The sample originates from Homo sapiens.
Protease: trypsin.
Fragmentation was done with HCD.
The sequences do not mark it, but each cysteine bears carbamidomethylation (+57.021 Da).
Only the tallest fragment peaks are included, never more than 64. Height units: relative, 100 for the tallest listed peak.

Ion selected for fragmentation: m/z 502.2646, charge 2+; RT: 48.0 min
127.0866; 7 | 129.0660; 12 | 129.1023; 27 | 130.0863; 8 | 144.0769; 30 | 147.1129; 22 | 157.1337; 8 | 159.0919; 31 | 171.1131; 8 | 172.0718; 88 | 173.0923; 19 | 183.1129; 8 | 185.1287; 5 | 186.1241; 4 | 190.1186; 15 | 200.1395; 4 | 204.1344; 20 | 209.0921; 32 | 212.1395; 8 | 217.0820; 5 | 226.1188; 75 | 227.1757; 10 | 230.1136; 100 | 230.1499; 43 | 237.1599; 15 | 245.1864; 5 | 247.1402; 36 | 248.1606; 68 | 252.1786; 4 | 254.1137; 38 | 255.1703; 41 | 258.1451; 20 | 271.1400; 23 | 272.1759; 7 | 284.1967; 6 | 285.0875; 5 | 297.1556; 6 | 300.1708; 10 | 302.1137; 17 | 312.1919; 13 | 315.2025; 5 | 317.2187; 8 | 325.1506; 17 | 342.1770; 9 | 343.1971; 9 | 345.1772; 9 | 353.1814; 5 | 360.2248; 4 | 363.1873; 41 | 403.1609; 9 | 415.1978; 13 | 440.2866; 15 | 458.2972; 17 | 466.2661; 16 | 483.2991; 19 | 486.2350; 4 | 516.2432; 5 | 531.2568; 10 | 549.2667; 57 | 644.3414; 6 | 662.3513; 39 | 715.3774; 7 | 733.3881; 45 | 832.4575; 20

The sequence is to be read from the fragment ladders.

In neutral form, the 2+ precursor at m/z 502.2646 has a mass of 1002.515 Da.

Take water plus a proton (19.018) as the start and read the y series from the C-terminus:
y1 147.1129: +128.0951 = K
y2 248.1606: +101.0477 = T
y3 363.1873: +115.0267 = D
y4 549.2667: +186.0794 = W
y5 662.3513: +113.0846 = L/I
y6 733.3881: +71.0368 = A
y7 832.4575: +99.0694 = V
Last y ion to whole peptide (MH+): 171.06 = possibly G + N

b series read N-terminus first; origin at a proton (1.007):
b(n) 172.0718: +171.0645 = possibly G + N
b(n) 271.1400: +99.0682 = V
b(n) 342.1770: +71.0370 = A

Sequence with mass gaps: (171.0645 Da)VALWDTK. L = Leu or Ile.

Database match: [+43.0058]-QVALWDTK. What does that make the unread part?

171.0645 = [+43.0058]-Q (calculated 171.064)
Its calculated mass is 1002.513 Da, and the precursor gives 1002.515.

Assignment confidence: 99%
Ion assignments: y(1) = 147.1129, y(2) = 248.1606, y(3) = 363.1873, y(4) = 549.2667, y(5) = 662.3513, y(6) = 733.3881, y(7) = 832.4575, b(1) = 172.0718, b(2) = 271.1400, b(3) = 342.1770, y(1)-H2O = 129.1023, y(1)-NH3 = 130.0863, y(2)-H2O = 230.1499, y(3)-H2O = 345.1772, y(4)-H2O = 531.2568, y(5)-H2O = 644.3414, y(6)-H2O = 715.3774, b(2)-NH3 = 254.1137, b(3)-NH3 = 325.1506, a(1) = 144.0769, internal AL-CO = 157.1337, internal VA = 171.1131, internal AL = 185.1287, internal DT = 217.0820, internal LW-CO = 272.1759, internal VAL = 284.1967, internal LW = 300.1708, internal WD = 302.1137, internal WDT = 403.1609, internal LWD = 415.1978, internal ALWD = 486.2350, internal LWDT = 516.2432, Imm-W = 159.0919